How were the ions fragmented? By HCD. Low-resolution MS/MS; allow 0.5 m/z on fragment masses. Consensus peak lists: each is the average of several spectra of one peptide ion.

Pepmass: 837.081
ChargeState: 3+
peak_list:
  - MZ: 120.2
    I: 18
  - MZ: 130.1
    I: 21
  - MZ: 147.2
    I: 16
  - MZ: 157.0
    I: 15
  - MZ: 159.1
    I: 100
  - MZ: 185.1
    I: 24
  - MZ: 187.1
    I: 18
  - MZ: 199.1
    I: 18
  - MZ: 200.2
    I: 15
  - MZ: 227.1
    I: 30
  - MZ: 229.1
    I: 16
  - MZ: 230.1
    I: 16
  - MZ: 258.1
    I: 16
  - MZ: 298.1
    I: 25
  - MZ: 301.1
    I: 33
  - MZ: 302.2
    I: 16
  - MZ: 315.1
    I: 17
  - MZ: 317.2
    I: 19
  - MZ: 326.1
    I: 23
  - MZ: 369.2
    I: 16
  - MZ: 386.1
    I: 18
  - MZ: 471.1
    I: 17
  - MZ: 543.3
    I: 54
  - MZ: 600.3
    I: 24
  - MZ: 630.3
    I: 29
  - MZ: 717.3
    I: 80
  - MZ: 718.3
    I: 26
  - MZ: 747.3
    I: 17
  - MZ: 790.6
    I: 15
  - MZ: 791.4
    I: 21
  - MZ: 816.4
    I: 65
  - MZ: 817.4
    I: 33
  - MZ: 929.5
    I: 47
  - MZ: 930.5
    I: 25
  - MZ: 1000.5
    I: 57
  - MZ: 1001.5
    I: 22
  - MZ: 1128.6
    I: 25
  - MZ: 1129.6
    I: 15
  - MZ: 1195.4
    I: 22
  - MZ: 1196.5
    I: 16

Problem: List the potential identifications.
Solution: ITQQEFTEM[+15.9949]AWQAIVSSPEVAK (fairly high, 95%)

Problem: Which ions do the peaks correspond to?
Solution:
159.1  imm. W
717.3  y7
816.4  y8
1000.5  y10
543.3  y5
929.5  y9
817.4  y8 isotope
630.3  y6
718.3  y7 isotope
1128.6  y11
930.5  y9 isotope
600.3  b5
326.1  b3-NH3
1001.5  y10 isotope
1195.4  b10
130.1  y1-NH3
317.2  y3
187.1  a2
120.2  imm. F
471.1  b4
747.3  b6
315.1  a3
1196.5  b10 isotope
147.2  y1
1129.6  y11 isotope